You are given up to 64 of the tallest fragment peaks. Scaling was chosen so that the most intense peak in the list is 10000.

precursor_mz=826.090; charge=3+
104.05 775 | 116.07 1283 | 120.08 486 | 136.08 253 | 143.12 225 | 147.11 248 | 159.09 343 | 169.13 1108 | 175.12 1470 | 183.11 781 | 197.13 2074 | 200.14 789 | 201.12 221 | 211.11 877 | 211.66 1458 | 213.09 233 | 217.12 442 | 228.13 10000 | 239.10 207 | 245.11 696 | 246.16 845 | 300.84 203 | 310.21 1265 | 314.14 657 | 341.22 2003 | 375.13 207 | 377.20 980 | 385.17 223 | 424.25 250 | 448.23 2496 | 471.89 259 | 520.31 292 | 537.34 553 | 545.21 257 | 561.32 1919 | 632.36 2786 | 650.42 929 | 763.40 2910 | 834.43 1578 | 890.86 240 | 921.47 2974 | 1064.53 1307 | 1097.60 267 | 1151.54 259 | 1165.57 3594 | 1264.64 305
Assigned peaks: 104.05 -> imm M, 169.13 -> int PV-CO, 175.12 -> y1+, 183.11 -> int IS-H2O, 197.13 -> int PV, 200.14 -> a2+, 201.12 -> int IS, 211.11 -> b2-NH3+, 217.12 -> int TE(+14.02)-CO, 228.13 -> b2+, 245.11 -> int TE(+14.02), 246.16 -> y2+, 310.21 -> int IPV, 341.22 -> b3+, 375.13 -> int AGMD, 377.20 -> y3+, 424.25 -> int NIPV, 448.23 -> y4+, 520.31 -> b5-NH3+, 537.34 -> b5+, 561.32 -> y5+, 632.36 -> y6+, 650.42 -> b6+, 763.40 -> y7+, 834.43 -> y8+, 921.47 -> y9+, 1064.53 -> y10+, 1165.57 -> y11+, 1264.64 -> y12+
Match: LNIPVISAGMDTVTE(+14.02)SAMAIAMAR
Confidence in the match: 90%
Runners-up: n/a
Modified residues: methylation on E15
Chemical formula: C105H182N28O34S3
Calculated mass: 2475.2535 Da
From protein: Inosine-5'-monophosphate dehydrogenase (guaB, P21879)
Position in protein: 42-65
Protein's organism: Bacillus subtilis
Neutral mass: 2475.248 Da
Residues whose order the peaks leave open: L1-N2, P4-V5, S7-T12

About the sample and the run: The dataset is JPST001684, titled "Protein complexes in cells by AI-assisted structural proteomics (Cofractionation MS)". The biological source of the sample is Bacillus subtilis subsp. subtilis str. 168. Recorded for this sample: strain: 168. Digestion enzyme: trypsin. Mass spectrometer: Q Exactive.